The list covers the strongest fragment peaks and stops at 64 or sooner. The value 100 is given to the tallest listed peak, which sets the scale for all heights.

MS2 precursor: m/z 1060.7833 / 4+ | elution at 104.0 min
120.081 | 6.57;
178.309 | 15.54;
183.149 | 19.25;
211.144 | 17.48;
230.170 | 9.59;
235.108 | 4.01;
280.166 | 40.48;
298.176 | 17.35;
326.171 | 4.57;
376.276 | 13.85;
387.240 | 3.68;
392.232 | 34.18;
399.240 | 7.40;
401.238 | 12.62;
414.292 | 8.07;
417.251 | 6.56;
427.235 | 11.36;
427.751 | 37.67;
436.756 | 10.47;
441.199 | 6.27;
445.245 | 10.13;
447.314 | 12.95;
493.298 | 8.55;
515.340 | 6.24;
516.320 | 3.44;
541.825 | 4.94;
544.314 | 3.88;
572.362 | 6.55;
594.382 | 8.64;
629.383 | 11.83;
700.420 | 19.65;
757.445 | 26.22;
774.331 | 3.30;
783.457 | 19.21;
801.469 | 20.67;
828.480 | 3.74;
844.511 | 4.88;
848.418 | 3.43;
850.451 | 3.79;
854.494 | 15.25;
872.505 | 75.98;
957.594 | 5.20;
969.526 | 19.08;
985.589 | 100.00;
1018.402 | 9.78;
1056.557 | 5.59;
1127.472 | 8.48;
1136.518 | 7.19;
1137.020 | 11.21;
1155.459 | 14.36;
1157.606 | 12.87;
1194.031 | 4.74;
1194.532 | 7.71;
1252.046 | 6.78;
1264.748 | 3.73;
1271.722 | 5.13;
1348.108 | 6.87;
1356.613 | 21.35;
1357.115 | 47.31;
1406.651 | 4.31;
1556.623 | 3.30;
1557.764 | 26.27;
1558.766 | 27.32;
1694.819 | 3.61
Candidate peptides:
* [TMT6plex]-AITGGATALPLSFVPIDDGFEEDHPSTDTSPDYFAK[TMT6plex] - near certain, 99%
Modifications: a TMT 6/10/11-plex tag on the N-terminus and a TMT 6/10/11-plex tag on K36
Elemental formula: C186[13C]8H289N41[15N]2O63
Error: +2.3 ppm
Intensity explained: 76%
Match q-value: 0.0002
Neutral mass: 4239.104 Da
Annotation: 120.081 = Imm-F, 183.149 = internal LP-CO, 211.144 = internal LP, 230.170 = whole tag, 235.108 = internal SF, 280.166 = internal PLS-H2O, 298.176 = internal PLS, 326.171 = internal PID, 376.276 = y1, 414.292 = b2, 441.199 = internal PIDD, 445.245 = internal PLSF, 447.314 = y2, 515.340 = b3, 544.314 = internal PLSFV, 572.362 = b4, 594.382 = y3, 629.383 = b5, 700.420 = b6, 757.445 = y4, 783.457 = b7-H2O, 801.469 = b7, 844.511 = a8, 854.494 = b8-H2O, 872.505 = b8, 957.594 = a9, 969.526 = y6, 985.589 = b9, 1056.557 = y7, 1136.518 = y18(2+), 1137.020 = y18(2+) iso1, 1157.606 = y8, 1194.031 = y19(2+), 1194.532 = y19(2+) iso1, 1264.748 = b12-H2O, 1348.108 = y22-NH3(2+), 1356.613 = y22(2+), 1357.115 = y22(2+) iso1, 1557.764 = y12, 1558.766 = y12 iso1, 1694.819 = y13

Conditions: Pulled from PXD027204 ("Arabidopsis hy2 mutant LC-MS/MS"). Organism: Arabidopsis thaliana. Sample details: strain: Col-4; material: seedlings; genotype: wild type; medium: half-strength Murashige and Skoog, 1% sucrose, agar; fraction: 5. Digestion was done with trypsin. Note that the data were acquired on Orbitrap Fusion Lumos with HCD fragmentation.